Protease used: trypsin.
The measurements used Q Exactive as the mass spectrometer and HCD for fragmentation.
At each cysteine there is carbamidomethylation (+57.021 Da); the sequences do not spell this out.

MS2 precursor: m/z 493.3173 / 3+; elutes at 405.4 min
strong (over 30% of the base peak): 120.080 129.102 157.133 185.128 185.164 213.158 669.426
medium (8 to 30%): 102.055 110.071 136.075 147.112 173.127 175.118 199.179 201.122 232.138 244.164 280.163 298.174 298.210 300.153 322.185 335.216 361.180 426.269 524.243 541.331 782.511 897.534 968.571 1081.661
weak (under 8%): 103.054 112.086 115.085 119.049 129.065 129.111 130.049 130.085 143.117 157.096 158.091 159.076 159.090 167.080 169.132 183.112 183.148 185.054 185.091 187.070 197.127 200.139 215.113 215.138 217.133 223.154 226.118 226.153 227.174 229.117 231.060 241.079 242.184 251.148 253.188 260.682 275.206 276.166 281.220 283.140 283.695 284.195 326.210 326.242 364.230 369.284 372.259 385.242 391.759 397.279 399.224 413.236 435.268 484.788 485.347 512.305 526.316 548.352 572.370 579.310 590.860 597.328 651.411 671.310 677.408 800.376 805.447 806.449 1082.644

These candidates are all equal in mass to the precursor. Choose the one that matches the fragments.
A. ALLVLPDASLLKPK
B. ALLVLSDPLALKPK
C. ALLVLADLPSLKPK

Answer: C (ALLVLADLPSLKPK). Matched ions (b and y): 12 for A, 12 for B and 18 for C.

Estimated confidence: 99%
What each peak is: 129.102 = y1-18, 130.085 = y1-17, 147.112 = y1, 157.133 = a2, 185.128 = b2, 226.153 = y2-18, 244.164 = y2, 280.163 = internal-LPS-18, 284.195 = internal-VLA, 298.174 = internal-LPS, 298.210 = b3, 300.153 = internal-LAD, 326.210 = y6-18^2+, 326.242 = internal-LLV, 335.216 = y6^2+, 369.284 = a4, 372.259 = y3, 391.759 = y7^2+, 397.279 = b4, 399.224 = internal-VLAD, 413.236 = internal-LADL, 426.269 = internal-PSLK, 484.788 = y9^2+, 485.347 = y4, 541.331 = y10^2+, 572.370 = y5, 590.860 = y11^2+, 651.411 = y6-18, 669.426 = y6, 782.511 = y7, 897.534 = y8, 968.571 = y9, 1081.661 = y10